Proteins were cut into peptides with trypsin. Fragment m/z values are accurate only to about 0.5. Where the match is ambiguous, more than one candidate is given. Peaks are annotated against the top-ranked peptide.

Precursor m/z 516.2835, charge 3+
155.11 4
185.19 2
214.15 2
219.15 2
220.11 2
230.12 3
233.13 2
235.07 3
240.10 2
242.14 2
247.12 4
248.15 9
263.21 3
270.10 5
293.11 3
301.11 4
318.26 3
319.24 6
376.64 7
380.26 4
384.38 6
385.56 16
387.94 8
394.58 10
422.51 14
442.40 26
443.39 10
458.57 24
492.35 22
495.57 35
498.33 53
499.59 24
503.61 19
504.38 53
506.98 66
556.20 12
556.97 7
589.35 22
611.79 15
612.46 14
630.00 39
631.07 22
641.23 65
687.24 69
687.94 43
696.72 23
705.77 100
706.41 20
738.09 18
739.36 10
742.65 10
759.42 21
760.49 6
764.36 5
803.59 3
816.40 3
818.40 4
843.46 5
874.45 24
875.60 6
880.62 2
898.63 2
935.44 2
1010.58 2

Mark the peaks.
- y1 +K(+8), 155.11
- y5, 612.46
- y6 +F, 759.42
- y7 +D, 874.45
- y8 +K(+8), 1010.58
- y11(2+) +AAE, 641.23
- y12(2+) +E, 705.77
- b7(2+), 394.58
- b8 +F, 935.44
- b2-18, 248.15
- b3-18, 319.24
- b12-18(2+), 687.94
- b12(2+) or y12-18(2+), 696.72
- y6 M+1, 760.49
- y7 M+1, 875.60

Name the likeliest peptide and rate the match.
K(+8)EAAEK(+8)DFVQMVK(+8) 99%

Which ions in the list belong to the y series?
y1, y5, y6, y7, y8, y11 and y12.

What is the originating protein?
S1 RNA binding domain protein (NWMN_1969, A0A0H3KHW5), residues 354 to 366.

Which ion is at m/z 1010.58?
m/z 1010.58 corresponds to y8, i.e. the last 8 residues (KDFVQMVK), charge 1+.

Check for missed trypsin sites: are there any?
Missed cleavages: none.